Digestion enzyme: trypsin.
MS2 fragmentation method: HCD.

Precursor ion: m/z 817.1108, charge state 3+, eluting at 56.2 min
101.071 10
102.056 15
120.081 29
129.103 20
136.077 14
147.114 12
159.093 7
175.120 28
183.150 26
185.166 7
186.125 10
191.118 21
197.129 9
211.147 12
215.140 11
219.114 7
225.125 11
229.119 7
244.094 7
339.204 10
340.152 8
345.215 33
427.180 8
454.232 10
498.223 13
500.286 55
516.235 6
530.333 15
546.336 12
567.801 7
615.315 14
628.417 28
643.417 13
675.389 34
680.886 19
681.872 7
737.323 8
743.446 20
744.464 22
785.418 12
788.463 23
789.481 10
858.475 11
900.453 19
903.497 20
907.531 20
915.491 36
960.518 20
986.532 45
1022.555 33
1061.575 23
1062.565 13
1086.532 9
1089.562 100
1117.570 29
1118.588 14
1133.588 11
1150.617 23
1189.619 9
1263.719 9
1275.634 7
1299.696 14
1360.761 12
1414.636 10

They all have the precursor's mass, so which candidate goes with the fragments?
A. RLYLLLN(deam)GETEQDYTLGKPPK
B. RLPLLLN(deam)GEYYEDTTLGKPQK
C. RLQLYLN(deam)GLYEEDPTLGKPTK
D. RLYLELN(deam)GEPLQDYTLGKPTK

Answer: D

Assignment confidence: almost certain, 99%
Peak labels: 101.071: imm. Q, 102.056: imm. E, 129.103: y1-H2O, 136.077: imm. Y, 147.114: y1, 183.150: internal PL-CO, 186.125: internal GK, 197.129: internal TL-H2O, 211.147: internal PL, 215.140: internal TL, 229.119: internal LN(deam), 244.094: internal QD, 339.204: internal PLQ, 345.215: y3, 454.232: internal PLQD, 530.333: y5, 546.336: b4, 643.417: y6, 675.389: b5, 680.886: y12^2+, 744.464: y7, 788.463: b6, 903.497: b7, 907.531: y8, 960.518: b8, 1022.555: y9, 1061.575: a9, 1089.562: b9, 1133.588: y10-NH3, 1150.617: y10, 1263.719: y11, 1299.696: b11, 1360.761: y12